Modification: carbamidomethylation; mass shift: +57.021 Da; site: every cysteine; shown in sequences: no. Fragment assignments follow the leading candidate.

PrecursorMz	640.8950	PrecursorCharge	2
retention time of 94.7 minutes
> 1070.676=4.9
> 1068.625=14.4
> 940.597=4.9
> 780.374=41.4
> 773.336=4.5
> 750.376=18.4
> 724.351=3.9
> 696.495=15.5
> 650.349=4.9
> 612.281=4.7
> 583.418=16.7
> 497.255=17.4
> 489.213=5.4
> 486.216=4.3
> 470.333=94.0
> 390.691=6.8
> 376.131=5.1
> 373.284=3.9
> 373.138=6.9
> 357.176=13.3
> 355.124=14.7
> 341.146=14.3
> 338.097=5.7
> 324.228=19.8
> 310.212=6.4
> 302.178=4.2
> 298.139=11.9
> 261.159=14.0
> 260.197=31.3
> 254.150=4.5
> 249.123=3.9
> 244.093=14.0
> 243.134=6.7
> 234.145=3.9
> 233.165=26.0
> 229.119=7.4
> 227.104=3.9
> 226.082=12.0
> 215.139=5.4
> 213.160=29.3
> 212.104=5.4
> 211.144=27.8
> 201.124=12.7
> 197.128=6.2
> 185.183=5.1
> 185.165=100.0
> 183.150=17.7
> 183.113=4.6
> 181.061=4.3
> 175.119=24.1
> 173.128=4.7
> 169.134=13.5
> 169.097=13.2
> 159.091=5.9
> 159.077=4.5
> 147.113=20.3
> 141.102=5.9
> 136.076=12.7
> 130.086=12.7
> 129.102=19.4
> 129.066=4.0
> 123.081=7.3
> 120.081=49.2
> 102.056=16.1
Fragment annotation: y1 = 147.113; y2 = 260.197; y3 = 373.284; y4 = 470.333; y5 = 583.418; y6 = 696.495; y9 = 1068.625; b2 = 213.160; y1-H2O = 129.102; y1-NH3 = 130.086; a2 = 185.165; int. LLP = 324.228; int. ENE-H2O = 355.124; int. NEL = 357.176; int. ENE = 373.138; int. ENEL = 486.216; imm E = 102.056
Best match: LVENELLPLLK, very high, 99%
Mods: none
Formula: C60H105N13O17
Calculated mass: 1279.7751 Da
Explained intensity: 47%
Bonds covered: 7 of 10
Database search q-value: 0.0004
Neutral mass: 1279.775 Da
Order taken from the database: L1-V2, E3-E5

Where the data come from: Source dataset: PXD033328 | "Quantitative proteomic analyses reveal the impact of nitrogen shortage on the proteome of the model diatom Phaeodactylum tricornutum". Derived from Phaeodactylum tricornutum. Conditions of this sample: strain: Pt1 CCMP2561; material: cells; time: 7 days. Enzymatic digestion was performed using trypsin. Run on Q Exactive HF, fragmented with HCD.